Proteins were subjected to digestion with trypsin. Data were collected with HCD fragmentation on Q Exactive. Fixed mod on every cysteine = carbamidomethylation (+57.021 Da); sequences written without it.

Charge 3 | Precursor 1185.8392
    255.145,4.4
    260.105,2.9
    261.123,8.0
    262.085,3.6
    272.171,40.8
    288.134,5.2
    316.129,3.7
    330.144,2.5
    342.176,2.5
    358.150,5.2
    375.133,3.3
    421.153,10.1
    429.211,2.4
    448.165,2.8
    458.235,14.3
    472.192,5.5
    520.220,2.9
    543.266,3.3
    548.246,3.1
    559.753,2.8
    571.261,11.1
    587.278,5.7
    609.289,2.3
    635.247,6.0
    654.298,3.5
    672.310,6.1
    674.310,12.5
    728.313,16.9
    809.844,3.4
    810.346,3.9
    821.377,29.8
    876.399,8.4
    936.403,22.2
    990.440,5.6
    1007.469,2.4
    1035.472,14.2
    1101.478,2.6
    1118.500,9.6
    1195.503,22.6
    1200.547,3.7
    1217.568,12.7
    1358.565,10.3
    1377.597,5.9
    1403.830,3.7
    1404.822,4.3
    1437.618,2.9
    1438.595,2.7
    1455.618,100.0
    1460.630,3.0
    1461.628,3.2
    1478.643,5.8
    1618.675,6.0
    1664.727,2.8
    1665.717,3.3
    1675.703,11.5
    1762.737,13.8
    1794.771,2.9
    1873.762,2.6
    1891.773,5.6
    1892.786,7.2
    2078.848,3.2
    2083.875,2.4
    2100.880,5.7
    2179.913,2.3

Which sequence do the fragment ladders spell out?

The precursor at m/z 1185.8392, charge 3+, has a neutral mass of 3554.496 Da.

y ions read from the C-terminal end; the starting point is water plus a proton (19.018):
y2 272.171: +253.153 = a gap that may be P + R (this step gives no order)
y ion 458.235: +186.064 = a gap that may be W, or A + D, or E + G (this step gives no order)
y ion 587.278: +129.043 = E
y ion 674.310: +87.032 = S
y ion 821.377: +147.067 = F
y ion 936.403: +115.026 = D
y ion 1035.472: +99.069 = V
y ion 1195.503: +160.031 = C(+57.02)
y ion 1358.565: +163.062 = Y
y ion 1455.618: +97.053 = P
y ion 1618.675: +163.057 = Y
y ion 1675.703: +57.028 = G
y ion 1762.737: +87.034 = S
y ion 1891.773: +129.036 = E
From the last y ion to the intact peptide (MH+): 1663.73 = residues left unassigned

b ladder (N-terminus first), start = proton (1.007):
b ion 358.150: +357.143 = residues left unassigned
b ion 472.192: +114.042 = N
b ion 571.261: +99.069 = V
b ion 672.310: +101.049 = T
b ion 876.399: +204.089 = a gap that may be F + G (this step gives no order)
b ion 990.440: +114.041 = N
b ion 1118.500: +128.060 = Q
b ion 1217.568: +99.068 = V
b ion 1377.597: +160.029 = C(+57.02)
b ion 1478.643: +101.046 = T
b ion 1664.727: +186.084 = W
b ion 2100.880: +436.153 = residues left unassigned

Together the steps give {357.143}NVT{204.089}NQVCTWESGYPYCVDFSE{186.064}{253.153}, with each open stretch written as its mass.

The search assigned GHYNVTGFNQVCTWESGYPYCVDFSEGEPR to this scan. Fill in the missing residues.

Gap 357.143 -> GHY (357.144)
Gap 204.089 -> GF (204.090)
Gap 186.064 -> GE (186.064)
Gap 253.153 -> PR (253.154)
Total: 3554.493 Da calculated, 3554.496 Da from the precursor.

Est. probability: 99%
Fragment annotation: 272.171 -> y2; 458.235 -> y4; 587.278 -> y5; 674.310 -> y6; 821.377 -> y7; 936.403 -> y8; 1035.472 -> y9; 1195.503 -> y10; 1358.565 -> y11; 1455.618 -> y12; 728.313 -> y12(2+); 1618.675 -> y13; 809.844 -> y13(2+); 1675.703 -> y14; 1762.737 -> y15; 1891.773 -> y16; 358.150 -> b3; 472.192 -> b4; 571.261 -> b5; 672.310 -> b6; 876.399 -> b8; 990.440 -> b9; 1118.500 -> b10; 559.753 -> b10(2+); 1217.568 -> b11; 609.289 -> b11(2+); 1377.597 -> b12; 1478.643 -> b13; 1664.727 -> b14; 2100.880 -> b18; 255.145 -> y2-17; 1437.618 -> y12-18; 1438.595 -> y12-17; 1873.762 -> y16-18; 654.298 -> b6-18; 1101.478 -> b10-17; 1200.547 -> b11-17; 1460.630 -> b13-18; 1461.628 -> b13-17; 2179.913 -> b19-18; 543.266 -> a5; 260.105 -> internal-VC; 261.123 -> internal-YP; 262.085 -> internal-CT; 288.134 -> internal-TW; 316.129 -> internal-WE; 342.176 -> internal-NQV; 375.133 -> internal-CVD; 421.153 -> internal-PYC; 448.165 -> internal-CTW; 520.220 -> internal-PYCV; 635.247 -> internal-PYCVD; 810.346 -> y13(2+) M+1; 1665.717 -> b14 M+1; 1892.786 -> y16 M+1